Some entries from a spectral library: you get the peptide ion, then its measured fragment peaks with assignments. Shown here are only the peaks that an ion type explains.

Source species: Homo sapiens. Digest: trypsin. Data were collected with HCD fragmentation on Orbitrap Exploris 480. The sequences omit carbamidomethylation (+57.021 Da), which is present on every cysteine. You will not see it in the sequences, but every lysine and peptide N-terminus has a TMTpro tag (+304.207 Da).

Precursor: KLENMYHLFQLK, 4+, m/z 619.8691
(110.07,100) = imm H
(120.08,14) = imm F
(136.08,38) = imm Y
(223.16,4) = int(HL-CO)
(251.15,4) = int(HL)
(301.13,4) = int(YH)
(305.21,10) = tag ion
(369.26,5) = b1++
(425.80,4) = b2++
(451.32,44) = y1
(490.33,10) = b3++
(508.95,8) = b7+++
(547.35,47) = b4++
(564.40,28) = y2
(612.87,57) = b5++
(675.44,8) = y3-NH3
(692.46,9) = y3
(694.40,57) = b6++
(762.93,6) = b7++
(839.53,16) = y4
(952.61,4) = y5
How sure: secure

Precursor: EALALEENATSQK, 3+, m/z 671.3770
(157.13,3) = int(AL-CO)
(185.13,4) = int(AL)
(186.09,4) = int(NA)
(226.08,6) = int(EN-H2O)
(241.08,8) = int(EE-H2O)
(243.13,9) = int(LE)
(244.09,4) = int(EN)
(259.09,7) = int(EE)
(305.21,10) = tag ion
(434.26,12) = b1
(451.32,41) = y1
(505.29,23) = b2
(562.35,9) = y2-NH3
(579.38,16) = y2
(590.38,5) = a3
(618.38,46) = b3
(661.42,4) = a4
(666.41,26) = y3
(689.41,100) = b4
(767.46,18) = y4
(774.50,3) = a5
(802.50,32) = b5
(838.49,3) = y5
(931.54,17) = b6
(1060.58,6) = b7
How sure: secure

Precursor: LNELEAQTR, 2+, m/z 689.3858
(112.09,21) = imm R-NH3
(158.09,30) = y1-NH3
(175.12,100) = y1
(259.14,20) = y2-NH3
(305.21,61) = tag ion
(390.30,21) = a1
(418.30,33) = b1
(475.26,83) = y4
(661.38,76) = b3
(717.39,49) = y6
(774.47,24) = b4
(903.51,33) = b5
(960.47,27) = y8
How sure: secure

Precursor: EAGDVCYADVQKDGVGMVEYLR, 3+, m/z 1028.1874
(136.08,41) = imm Y
(158.09,6) = y1-NH3
(175.12,37) = y1
(305.21,25) = tag ion
(406.26,9) = a1
(434.26,36) = b1
(451.27,21) = y3
(505.29,12) = b2
(562.32,7) = b3
(580.31,8) = y4
(677.34,60) = b4
(776.41,27) = b5
(867.44,18) = y7
(899.50,16) = y13++
(936.44,17) = b6
(1023.53,100) = y9
(1138.56,19) = y10
(1285.57,19) = b9
(1570.85,7) = y11
How sure: secure